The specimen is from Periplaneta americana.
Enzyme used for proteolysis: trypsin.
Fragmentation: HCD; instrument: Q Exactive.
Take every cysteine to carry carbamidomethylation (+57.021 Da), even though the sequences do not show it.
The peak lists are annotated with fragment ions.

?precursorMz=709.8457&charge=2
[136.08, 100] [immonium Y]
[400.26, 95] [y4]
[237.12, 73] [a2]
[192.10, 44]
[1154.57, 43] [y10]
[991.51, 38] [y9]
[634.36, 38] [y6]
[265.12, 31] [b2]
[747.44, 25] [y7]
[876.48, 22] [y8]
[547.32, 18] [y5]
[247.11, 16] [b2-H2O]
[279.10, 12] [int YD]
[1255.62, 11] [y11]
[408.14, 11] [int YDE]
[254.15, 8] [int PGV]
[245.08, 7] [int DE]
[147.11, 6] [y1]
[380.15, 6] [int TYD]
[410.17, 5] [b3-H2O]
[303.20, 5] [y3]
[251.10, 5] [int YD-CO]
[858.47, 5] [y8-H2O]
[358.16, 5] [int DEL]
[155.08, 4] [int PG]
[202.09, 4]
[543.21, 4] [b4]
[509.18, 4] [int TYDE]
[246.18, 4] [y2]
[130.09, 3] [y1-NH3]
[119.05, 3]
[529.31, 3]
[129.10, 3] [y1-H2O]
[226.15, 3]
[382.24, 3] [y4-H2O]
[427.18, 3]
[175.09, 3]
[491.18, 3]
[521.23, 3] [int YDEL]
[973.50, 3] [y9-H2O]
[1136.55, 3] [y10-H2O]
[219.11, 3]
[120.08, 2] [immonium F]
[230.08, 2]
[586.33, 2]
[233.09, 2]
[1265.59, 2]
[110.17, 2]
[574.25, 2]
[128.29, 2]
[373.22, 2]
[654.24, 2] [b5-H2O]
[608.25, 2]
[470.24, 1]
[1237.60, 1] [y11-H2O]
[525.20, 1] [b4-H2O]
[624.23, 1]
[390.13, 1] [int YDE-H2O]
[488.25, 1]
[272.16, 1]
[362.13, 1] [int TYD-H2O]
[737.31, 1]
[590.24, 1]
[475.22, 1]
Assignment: YTYDELSFPGVK
Estimated confidence: very high
Alternative assignments: nothing close
Modified residues: none | Elemental formula: C67H95N13O21 | Monoisotopic mass: 1417.6765 Da | Bonds covered: 11 of 11 | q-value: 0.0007 | Measured neutral mass: 1417.677 Da